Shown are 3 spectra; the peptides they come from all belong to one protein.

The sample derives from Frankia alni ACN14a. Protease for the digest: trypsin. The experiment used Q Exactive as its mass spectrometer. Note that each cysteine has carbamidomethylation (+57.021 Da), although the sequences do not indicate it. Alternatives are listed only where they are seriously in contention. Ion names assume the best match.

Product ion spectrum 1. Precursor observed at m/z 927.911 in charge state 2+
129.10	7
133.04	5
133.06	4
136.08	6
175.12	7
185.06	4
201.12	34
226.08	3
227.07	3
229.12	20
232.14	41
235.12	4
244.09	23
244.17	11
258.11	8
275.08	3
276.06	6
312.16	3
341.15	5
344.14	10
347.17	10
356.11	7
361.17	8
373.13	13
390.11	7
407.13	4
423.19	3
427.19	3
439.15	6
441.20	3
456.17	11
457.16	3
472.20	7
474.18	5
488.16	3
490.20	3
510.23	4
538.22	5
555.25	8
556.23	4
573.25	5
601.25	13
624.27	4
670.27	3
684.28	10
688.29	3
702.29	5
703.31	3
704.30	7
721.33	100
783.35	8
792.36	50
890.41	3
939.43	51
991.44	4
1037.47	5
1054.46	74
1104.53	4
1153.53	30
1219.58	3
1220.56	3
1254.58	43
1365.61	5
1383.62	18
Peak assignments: y1 at 175.12; y2 at 232.14; y3 at 347.17; y4 at 510.23; y5 at 624.27; y6 at 721.33; y7 at 792.36; y8 at 939.43; y9 at 1054.46; y10 at 1153.53; y11 at 1254.58; y12 at 1383.62; b2 at 229.12; b3 at 344.14; b4 at 472.20; b5 at 601.25; b6 at 702.29; y6-H2O at 703.31; y6-NH3 at 704.30; y12-H2O at 1365.61; b6-H2O at 684.28; b7-H2O at 783.35; a2 at 201.12; a5 at 573.25; internal-DQ at 244.09; internal-QE at 258.11; internal-DQE at 373.13; internal-DQET at 474.18; internal-PNYD at 490.20; imm(Y) at 136.08
Rank 1: DIDQETVDFAPNYDGR - 99%

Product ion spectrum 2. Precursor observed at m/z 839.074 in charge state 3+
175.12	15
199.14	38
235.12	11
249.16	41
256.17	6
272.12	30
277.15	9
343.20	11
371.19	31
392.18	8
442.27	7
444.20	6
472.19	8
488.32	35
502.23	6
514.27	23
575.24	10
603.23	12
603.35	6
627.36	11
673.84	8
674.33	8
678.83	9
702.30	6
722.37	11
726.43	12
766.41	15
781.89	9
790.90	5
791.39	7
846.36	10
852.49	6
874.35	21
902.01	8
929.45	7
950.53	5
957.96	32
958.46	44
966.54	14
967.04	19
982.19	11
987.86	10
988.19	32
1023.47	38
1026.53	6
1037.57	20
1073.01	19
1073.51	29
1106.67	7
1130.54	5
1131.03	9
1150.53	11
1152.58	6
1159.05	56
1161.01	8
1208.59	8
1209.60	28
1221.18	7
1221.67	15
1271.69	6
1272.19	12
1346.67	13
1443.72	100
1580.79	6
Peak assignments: y1 at 175.12; y4 at 488.32; y5 at 603.35; y6 at 766.41; y8 at 950.53; y9 at 1037.57; y10 at 1152.58; y11 at 1209.60; y12 at 1346.67; y12++ at 673.84; y13 at 1443.72; y13++ at 722.37; y14 at 1580.79; y14++ at 790.90; y16++ at 929.45; y17++ at 957.96; y18++ at 1023.47; y19++ at 1073.01; y20++ at 1130.54; y21++ at 1159.05; b2 at 199.14; b3 at 256.17; b4 at 371.19; y14-H2O++ at 781.89; y21-NH3++ at 1150.53; a4 at 343.20; internal-HP at 235.12; internal-IY-CO at 249.16; internal-VGD at 272.12; internal-IY at 277.15; internal-IYD at 392.18; internal-GNYH at 472.19; y14++ isotope at 791.39; y17++ isotope at 958.46; y19++ isotope at 1073.51
Rank 1: VVGDVMGNYHPHGDSAIYDTLVR - 99%

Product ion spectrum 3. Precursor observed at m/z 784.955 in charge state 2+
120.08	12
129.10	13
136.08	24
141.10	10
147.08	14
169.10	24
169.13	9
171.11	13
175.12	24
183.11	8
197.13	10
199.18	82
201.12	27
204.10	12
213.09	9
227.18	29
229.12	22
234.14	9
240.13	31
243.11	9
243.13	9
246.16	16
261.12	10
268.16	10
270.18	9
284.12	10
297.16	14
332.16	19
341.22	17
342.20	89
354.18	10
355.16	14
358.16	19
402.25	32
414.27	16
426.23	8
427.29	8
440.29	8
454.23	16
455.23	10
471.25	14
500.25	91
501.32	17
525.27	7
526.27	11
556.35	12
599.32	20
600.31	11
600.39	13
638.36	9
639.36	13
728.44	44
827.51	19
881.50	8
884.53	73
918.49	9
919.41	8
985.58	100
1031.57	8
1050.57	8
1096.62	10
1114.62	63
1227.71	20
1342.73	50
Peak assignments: y1 at 175.12; y2 at 246.16; y4 at 402.25; y5 at 501.32; y6 at 600.39; y7 at 728.44; y8 at 827.51; y9 at 884.53; y10 at 985.58; y11 at 1114.62; y12 at 1227.71; y13 at 1342.73; b2 at 227.18; b3 at 342.20; y11-H2O at 1096.62; a2 at 199.18; internal-VA at 171.11; internal-ID at 229.12; internal-LE at 243.13; internal-DLE at 358.16; internal-IDLE at 471.25
Rank 1: LIDLETGVQVVGVAR - 99%
Probably co-isolated: VTEPDAAVALVPAAGGGA, 2+, precursor 783.41. Ions: y2 at 147.08; b2 at 201.12; y3 at 204.10; y4 at 261.12; y5 at 332.16; y7 at 500.25; y8 at 599.32

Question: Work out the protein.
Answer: DNA gyrase subunit A (gyrA, Q0RUP1).

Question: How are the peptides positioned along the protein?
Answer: VVGDVMGNYHPHGDSAIYDTLVR (74-96), DIDQETVDFAPNYDGR (142-157), LIDLETGVQVVGVAR (802-816).

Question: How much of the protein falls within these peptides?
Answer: 6% of the protein: 54 of 834 residues.